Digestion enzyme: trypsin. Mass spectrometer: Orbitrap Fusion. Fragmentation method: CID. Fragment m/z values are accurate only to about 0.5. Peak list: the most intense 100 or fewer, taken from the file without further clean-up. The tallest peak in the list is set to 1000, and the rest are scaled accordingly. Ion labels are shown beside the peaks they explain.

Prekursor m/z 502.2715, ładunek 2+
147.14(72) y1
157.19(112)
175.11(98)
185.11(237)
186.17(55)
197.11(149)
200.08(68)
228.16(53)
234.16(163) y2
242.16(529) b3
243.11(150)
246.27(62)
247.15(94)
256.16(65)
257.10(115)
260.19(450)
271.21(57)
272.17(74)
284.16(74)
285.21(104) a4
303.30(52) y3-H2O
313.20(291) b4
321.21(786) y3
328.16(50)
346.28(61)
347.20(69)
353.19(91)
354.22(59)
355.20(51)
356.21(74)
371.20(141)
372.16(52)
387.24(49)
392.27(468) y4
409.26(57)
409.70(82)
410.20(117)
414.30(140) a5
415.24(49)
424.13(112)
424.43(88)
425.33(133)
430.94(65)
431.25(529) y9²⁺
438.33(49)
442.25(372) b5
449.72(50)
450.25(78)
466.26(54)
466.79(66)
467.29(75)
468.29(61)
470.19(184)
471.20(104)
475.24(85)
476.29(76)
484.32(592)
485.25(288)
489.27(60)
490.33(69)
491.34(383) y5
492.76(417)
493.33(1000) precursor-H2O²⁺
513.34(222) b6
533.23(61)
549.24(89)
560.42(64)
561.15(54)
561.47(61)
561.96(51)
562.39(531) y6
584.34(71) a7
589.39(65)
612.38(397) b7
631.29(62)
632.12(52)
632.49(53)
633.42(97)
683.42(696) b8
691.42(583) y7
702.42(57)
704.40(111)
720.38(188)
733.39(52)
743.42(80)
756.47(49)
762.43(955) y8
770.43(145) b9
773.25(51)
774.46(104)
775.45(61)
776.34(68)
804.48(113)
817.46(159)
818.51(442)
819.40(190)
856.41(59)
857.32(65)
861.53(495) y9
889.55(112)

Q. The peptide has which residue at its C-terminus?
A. K, that is, lysine.

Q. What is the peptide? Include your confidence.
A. AAVAEAVASSK
P(correct): 99%

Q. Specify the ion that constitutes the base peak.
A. The peak at m/z 493.33 is assigned to precursor-H2O²⁺, which represents the whole peptide after loss of water.

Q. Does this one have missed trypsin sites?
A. None were missed.